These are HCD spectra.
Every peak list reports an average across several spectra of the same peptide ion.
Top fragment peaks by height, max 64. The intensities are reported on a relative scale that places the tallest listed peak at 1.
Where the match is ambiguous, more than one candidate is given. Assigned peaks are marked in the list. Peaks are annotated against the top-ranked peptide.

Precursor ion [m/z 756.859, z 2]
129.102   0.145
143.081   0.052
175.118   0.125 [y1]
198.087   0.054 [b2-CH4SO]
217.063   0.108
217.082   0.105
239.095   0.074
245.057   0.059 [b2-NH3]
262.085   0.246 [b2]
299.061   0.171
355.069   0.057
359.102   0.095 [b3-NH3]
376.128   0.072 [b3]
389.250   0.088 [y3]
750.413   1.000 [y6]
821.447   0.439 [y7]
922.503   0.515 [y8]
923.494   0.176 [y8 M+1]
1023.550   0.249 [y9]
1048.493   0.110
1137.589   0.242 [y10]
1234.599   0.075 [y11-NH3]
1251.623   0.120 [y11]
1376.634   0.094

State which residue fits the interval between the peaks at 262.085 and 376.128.
With a residue mass of 114.043, asparagine (N) matches the gap of 114.043.

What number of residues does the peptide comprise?
The peptide has 13 residues.

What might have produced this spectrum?
* M(+15.99)NNNTTAPTYTLR	0.99